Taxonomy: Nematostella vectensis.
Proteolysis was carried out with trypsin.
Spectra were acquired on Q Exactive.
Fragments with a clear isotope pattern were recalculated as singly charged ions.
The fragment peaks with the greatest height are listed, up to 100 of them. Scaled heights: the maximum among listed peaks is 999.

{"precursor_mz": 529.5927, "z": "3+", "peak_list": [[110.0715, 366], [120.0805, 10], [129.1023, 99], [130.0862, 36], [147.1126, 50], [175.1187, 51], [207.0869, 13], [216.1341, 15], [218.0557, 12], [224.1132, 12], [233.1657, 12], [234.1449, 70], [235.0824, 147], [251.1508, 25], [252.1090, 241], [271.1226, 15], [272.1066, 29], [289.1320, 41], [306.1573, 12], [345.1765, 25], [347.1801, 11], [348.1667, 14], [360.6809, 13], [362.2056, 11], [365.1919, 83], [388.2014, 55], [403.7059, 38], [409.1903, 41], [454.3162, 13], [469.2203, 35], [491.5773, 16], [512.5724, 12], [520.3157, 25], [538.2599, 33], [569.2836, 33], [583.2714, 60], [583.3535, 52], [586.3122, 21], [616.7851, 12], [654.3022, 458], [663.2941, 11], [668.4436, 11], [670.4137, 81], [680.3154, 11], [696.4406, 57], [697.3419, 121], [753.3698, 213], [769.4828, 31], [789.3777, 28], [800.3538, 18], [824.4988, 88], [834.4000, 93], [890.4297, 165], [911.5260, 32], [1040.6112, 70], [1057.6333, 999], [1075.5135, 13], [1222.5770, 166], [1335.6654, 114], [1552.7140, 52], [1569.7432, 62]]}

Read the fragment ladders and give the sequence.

The precursor has m/z 529.5927 and charge 3+, which gives a neutral mass of 1585.756 Da.

Series: y; read from: C-terminus; start: water plus a proton (19.018):
y1 175.1187: +156.1009 = R
y2 306.1573: +131.0386 = M
y3 469.2203: +163.0630 = Y
y4 583.2714: +114.0511 = N
y5 654.3022: +71.0308 = A
y6 753.3698: +99.0676 = V
y7 890.4297: +137.0599 = H
y9 1075.5135: +185.0838 = a gap that fits A + N, or G + Q (order open)
y10 1222.5770: +147.0635 = F
y11 1335.6654: +113.0884 = L/I
The last y ion falls 251.10 short of MH+, which corresponds to a gap that fits H + N (order open)

The b ladder begins at 1.007 (a proton) and is read from the N-terminus:
b2 252.1090: +251.1017 = a gap that fits H + N (order open)
b3 365.1919: +113.0829 = L/I
b5 569.2836: +204.0917 = a gap that fits F + G (order open)
b6 697.3419: +128.0583 = Q
b7 834.4000: +137.0581 = H

Between the cleavages of b 569.2836 and y 1075.5135, by the precursor mass: 57.03 = G

What the steps support is <gap 251.1017>LFGQHVANYMR; they leave the rest open. Any L could be I.

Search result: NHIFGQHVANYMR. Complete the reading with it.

251.1017 = NH (calculated 251.102)
The whole peptide comes to 1585.757 Da, against 1585.756 measured.

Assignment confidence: secure
Assigned peaks:
- H immonium, 110.0715
- F immonium, 120.0805
- y(1), 175.1187
- a(2), 224.1132
- b(2)-NH3, 235.0824
- int HI, 251.1508
- b(2), 252.1090
- y(2)-NH3, 289.1320
- y(2), 306.1573
- b(3)-H2O, 347.1801
- b(3)-NH3, 348.1667
- b(3), 365.1919
- b(7)-NH3^2, 409.1903
- y(3), 469.2203
- y(12)^3, 491.5773
- y(9)^2, 538.2599
- b(5), 569.2836
- y(4), 583.2714
- y(5), 654.3022
- b(6)-NH3, 680.3154
- b(6), 697.3419
- y(6), 753.3698
- b(7), 834.4000
- y(7), 890.4297
- y(9), 1075.5135
- y(10), 1222.5770
- y(11), 1335.6654